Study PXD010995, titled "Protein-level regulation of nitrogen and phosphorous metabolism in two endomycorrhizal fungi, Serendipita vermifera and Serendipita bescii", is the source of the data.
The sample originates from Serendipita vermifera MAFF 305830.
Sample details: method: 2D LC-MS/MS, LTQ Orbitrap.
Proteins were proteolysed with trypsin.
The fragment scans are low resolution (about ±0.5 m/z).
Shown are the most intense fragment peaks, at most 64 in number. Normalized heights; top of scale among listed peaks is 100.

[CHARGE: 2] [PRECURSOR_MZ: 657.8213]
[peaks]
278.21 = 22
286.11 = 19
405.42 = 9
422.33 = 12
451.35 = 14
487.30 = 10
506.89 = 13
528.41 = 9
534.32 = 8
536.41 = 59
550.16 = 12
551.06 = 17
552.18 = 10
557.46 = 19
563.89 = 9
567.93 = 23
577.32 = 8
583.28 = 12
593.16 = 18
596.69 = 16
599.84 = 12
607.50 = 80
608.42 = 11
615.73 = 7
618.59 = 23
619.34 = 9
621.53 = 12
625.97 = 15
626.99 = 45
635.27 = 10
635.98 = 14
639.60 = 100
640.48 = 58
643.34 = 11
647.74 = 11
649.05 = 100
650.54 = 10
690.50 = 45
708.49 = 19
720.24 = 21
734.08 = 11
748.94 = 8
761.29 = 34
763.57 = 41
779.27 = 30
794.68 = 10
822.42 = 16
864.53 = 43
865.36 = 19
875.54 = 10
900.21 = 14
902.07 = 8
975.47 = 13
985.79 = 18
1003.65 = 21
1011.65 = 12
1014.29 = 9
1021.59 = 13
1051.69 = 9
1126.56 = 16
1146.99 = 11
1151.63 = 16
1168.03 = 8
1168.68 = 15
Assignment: STDFTGVANQFK
How sure: firm, 99%
Molecular formula: C58H87N15O20 | Taxon: Serendipita vermifera
Assignments:
mz,ion
286.11,b3-H2O
405.42,y3-NH3
422.33,y3
451.35,b4
534.32,b5-H2O
536.41,y4
563.89,y10^2
607.50,y5
608.42,y5 iso1
649.05,prec-H2O^2
690.50,b7-H2O
708.49,b7
763.57,y7
779.27,b8
864.53,y8
865.36,y8 iso1
875.54,b9-H2O
1003.65,b10-H2O
1011.65,y9
1021.59,b10
1126.56,y10
1151.63,b11-NH3
1168.68,b11